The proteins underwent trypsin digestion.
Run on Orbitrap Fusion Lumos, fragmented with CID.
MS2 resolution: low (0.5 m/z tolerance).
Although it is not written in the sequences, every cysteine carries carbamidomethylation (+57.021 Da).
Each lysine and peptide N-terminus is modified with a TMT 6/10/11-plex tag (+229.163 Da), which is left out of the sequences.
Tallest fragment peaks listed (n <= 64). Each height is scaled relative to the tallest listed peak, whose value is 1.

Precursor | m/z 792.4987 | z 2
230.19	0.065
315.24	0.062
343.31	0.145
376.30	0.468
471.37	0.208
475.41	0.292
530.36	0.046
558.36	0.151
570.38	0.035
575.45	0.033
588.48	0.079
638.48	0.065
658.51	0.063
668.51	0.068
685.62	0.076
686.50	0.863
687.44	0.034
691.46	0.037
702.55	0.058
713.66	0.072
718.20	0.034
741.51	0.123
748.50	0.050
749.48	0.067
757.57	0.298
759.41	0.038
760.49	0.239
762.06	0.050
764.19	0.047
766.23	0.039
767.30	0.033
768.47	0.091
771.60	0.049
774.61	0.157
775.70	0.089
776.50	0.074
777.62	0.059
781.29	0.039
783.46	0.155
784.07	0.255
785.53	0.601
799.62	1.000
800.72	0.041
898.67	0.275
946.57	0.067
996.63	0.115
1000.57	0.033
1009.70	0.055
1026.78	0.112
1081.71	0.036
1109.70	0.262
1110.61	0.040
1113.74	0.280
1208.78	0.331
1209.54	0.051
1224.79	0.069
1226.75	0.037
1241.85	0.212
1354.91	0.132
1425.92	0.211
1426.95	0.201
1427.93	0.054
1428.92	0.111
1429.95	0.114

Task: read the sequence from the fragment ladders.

Precursor m/z 792.4987, charge 2+, neutral mass 1582.983 Da.

y ladder (C-terminus first), start = water + proton (19.018):
y1 376.30: +357.28 = K(+229.16)
y2 475.41: +99.11 = V
y3 588.48: +113.07 = L/I
y4 702.55: +114.07 = N
y5 799.62: +97.07 = P
y6 898.67: +99.05 = V
y7 1026.78: +128.11 = Q
y8 1113.74: +86.96 = S
y9 1241.85: +128.11 = Q
Between the last y ion and the whole peptide (MH+): 342.14 = L/I with the terminal +229.16

b ladder, starting at 1.007 for a proton, read from the N-terminus:
b1 343.31: +342.30 = L/I with the terminal +229.16
b2 471.37: +128.06 = Q
b3 558.36: +86.99 = S
b4 686.50: +128.14 = Q
b5 785.53: +99.03 = V
b7 996.63: +211.10 = a gap consistent with N + P
b8 1109.70: +113.07 = L/I
b9 1208.78: +99.08 = V
MH+ minus water minus the last b ion: 357.20 = K(+229.16)

The matching sequence is LQSQVPNIVK, which has a calculated mass of 1582.981 Da. Note that the steps do not separate L from I.

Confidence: near certain, 99%
Labelled peaks: y5 799.62, b4 686.50, b5 785.53, y1 376.30, b9 1208.78, a5 757.57, y2 475.41, y8 1113.74, y6 898.67, b8 1109.70, y9 1241.85, b2 471.37, p-H2O 2+ 783.46, b3 558.36, b1 343.31, b7 996.63, y7 1026.78, b5-NH3 768.47, y3 588.48, y9-NH3 1224.79, b4-H2O 668.51, a4 658.51, a1 315.24, y4 702.55, y7-NH3 1009.70, a3 530.36, y5 M+1 800.72, b8 M+1 1110.61, a8 1081.71, y3-H2O 570.38, b4 M+1 687.44